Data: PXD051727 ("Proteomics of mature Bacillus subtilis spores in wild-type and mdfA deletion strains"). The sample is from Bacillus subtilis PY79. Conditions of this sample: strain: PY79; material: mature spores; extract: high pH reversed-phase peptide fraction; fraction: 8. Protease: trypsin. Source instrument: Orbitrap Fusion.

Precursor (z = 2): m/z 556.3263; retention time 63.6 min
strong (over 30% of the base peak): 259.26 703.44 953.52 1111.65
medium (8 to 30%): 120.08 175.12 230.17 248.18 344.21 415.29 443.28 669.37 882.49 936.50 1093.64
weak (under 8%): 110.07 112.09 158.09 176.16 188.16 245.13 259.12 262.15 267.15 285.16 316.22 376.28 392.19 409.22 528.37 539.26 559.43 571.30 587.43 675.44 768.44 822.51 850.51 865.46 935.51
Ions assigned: 175.12 y1, 262.15 y2, 409.22 y3, 669.37 y5, 768.44 y6, 344.21 b1, 443.28 b2, 703.44 b4, 850.51 b5, 158.09 y1-NH3, 245.13 y2-NH3, 392.19 y3-NH3, 539.26 y4-NH3, 316.22 a1, 415.29 a2, 528.37 a3, 675.44 a4, 822.51 a5, 1111.65 precursor, 112.09 imm(R-NH3), 120.08 imm(F), 230.17 whole tag
Putative peptide: (+229.16)-NVLFFSR - 0.99
Chemical formula: C50[13C]4H83N12[15N]O12 | Precursor mass error: -0.7 ppm | Intensity explained: 52% | Backbone bonds with an ion: 5 of 6 | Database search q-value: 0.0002 | Taxon: Bacillus subtilis | Observed mass: 1110.638 Da